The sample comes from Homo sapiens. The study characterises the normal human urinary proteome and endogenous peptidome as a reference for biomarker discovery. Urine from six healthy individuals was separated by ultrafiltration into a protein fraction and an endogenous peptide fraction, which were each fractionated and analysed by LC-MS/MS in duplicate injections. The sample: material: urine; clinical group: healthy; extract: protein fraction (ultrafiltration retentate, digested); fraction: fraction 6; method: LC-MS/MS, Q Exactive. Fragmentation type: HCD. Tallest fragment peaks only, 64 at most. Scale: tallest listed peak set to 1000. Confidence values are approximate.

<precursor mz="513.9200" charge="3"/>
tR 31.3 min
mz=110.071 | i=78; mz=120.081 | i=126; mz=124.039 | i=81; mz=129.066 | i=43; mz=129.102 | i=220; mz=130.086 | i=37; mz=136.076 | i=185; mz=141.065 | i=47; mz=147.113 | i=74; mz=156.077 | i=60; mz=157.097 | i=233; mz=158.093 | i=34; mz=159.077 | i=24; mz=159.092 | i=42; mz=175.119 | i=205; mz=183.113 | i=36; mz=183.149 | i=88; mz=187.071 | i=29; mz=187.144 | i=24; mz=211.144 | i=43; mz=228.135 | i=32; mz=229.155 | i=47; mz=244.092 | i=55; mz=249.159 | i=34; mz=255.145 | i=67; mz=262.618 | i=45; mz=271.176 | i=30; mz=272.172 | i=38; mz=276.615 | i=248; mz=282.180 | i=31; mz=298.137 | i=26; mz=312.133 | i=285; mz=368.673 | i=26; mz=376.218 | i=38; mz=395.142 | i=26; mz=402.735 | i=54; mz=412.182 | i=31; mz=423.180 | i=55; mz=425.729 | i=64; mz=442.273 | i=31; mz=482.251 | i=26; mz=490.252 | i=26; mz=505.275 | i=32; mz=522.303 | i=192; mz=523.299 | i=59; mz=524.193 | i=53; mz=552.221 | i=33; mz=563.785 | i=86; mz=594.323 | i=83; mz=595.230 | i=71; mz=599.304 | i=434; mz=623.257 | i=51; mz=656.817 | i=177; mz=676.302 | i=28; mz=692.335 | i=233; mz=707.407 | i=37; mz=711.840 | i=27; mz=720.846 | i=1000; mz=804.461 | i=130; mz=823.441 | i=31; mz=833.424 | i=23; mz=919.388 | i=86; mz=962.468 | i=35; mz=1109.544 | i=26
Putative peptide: VGADAFERGDFSLR (high)
Elemental formula: C67H102N20O22 | Mass error: -6.2 ppm | Matched intensity: 57% | Bonds covered: 9 of 13 | Taxon: Homo sapiens | Observed mass: 1538.738 Da | Residues whose order the peaks leave open: R8-D10, F11-L13
Annotated peaks: 720.846 (y13²⁺), 599.304 (y10²⁺), 692.335 (y12²⁺), 157.097 (b2), 129.102 (a2), 175.119 (y1), 522.303 (y4), 656.817 (y11²⁺), 120.081 (immonium F), 563.785 (y9²⁺), 425.729 (y7²⁺), 244.092 (int GAD), 129.066 (int GA), 962.468 (y8-NH3), 158.093 (y1-NH3), 505.275 (y4-NH3), 228.135 (b3), 271.176 (y2-NH3), 187.071 (int AD), 711.840 (y13-H2O²⁺), 1109.544 (y9-NH3), 490.252 (y8²⁺), 159.077 (int AD-CO), 833.424 (y7-NH3)